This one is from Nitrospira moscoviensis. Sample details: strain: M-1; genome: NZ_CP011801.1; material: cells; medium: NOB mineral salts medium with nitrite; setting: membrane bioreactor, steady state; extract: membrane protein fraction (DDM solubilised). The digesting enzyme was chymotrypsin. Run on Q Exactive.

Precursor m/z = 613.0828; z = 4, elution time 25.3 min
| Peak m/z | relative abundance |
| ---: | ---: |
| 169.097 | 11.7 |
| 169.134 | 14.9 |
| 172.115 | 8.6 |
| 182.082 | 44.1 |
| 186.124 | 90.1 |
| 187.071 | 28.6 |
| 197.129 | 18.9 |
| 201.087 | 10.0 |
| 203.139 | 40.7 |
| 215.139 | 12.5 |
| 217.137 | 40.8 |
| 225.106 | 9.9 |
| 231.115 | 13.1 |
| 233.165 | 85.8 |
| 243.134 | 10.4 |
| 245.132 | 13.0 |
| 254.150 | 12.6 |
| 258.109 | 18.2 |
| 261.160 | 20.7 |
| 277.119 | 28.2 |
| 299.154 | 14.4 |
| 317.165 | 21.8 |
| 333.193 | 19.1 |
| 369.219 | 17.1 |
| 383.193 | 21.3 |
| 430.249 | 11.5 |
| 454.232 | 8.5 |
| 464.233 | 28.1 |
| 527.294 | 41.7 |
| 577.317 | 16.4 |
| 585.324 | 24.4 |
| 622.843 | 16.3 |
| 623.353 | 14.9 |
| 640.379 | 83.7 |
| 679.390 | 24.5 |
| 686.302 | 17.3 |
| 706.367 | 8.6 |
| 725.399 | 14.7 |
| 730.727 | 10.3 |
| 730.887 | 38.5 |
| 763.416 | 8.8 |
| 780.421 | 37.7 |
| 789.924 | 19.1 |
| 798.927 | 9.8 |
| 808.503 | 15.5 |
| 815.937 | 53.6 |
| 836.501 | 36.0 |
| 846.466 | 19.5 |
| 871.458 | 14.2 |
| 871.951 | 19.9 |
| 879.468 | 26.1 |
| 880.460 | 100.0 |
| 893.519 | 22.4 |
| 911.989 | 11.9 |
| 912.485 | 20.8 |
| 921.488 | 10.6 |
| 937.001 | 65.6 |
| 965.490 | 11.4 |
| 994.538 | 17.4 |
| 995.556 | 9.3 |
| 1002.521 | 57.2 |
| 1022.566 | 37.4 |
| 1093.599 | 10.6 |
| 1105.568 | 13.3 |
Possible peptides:
1. IFGKMIEAVARQPEAEGRVGKY, 0.99
Modifications: none
Bonds covered: 11 of 21
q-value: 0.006
Protein's organism: Nitrospira moscoviensis
Neutral mass: 2448.302 Da
Order not shown by the fragments: I1-F2, G3-K4, A10-Q12, P13-E14, A15-E16, G17-K21
What each peak is: {"182.082": "y1", "679.390": "y6", "879.468": "y8", "1105.568": "y10", "730.887": "y13^2+", "780.421": "y14^2+", "815.937": "y15^2+", "880.460": "y16^2+", "937.001": "y17^2+", "1002.521": "y18^2+", "261.160": "b2", "577.317": "b5", "871.458": "y16-H2O^2+", "871.951": "y16-NH3^2+", "233.165": "a2", "258.109": "internal AEG", "317.165": "internal GKM", "333.193": "internal FGK", "430.249": "internal GKMI", "464.233": "internal FGKM"}